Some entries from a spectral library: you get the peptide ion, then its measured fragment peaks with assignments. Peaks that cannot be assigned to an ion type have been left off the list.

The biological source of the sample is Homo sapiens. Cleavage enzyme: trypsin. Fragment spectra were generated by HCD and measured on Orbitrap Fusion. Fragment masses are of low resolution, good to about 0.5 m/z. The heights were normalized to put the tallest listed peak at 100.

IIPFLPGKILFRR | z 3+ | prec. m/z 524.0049
175.14 13 y1
199.22 39 a2
227.22 9 b2
448.78 41 y11+++
493.98 30 y8++
550.49 21 y9++
624.22 22 y10++
672.66 100 y11++
704.43 2 y5
866.63 1 b8
986.63 3 y8
Chance of being right: 0.99

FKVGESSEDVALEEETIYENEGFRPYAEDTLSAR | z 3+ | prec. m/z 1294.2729
135.95 11 imm(Y)
259.09 9 b2-NH3
276.08 54 b2
315.13 11 y3-H2O
375.27 23 b3
432.10 12 b4
547.29 30 y5
561.25 14 b5
741.94 13 y13++
806.37 15 y14++
928.10 28 y16++
961.22 9 b9-H2O
979.34 15 b9
980.38 8 b9 13C
1009.69 51 y17++
1116.76 29 y19++
1181.51 20 y20++
1245.69 100 y21++
1262.40 38 b12
1310.40 36 y22++
1366.74 61 y23++
1391.44 21 b13
1402.36 79 y24++
1452.14 62 y25++
1661.19 72 y29++
1754.02 25 y31++
1803.45 39 y32++
Chance of being right: 0.99

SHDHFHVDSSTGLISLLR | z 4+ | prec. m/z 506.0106
175.04 17 y1
225.10 8 b2
230.12 14 b4-H2O++
288.39 15 y2
401.32 21 y3
474.39 15 b13+++
488.36 100 y4
531.51 8 b9++
601.39 28 y5
645.36 46 y17+++ or b12-H2O++
654.64 35 b12++
761.46 4 b6
810.95 3 b15++
860.49 5 b7
861.39 2 b7 13C
1307.59 4 b12
1308.61 3 b12 13C
Chance of being right: 0.99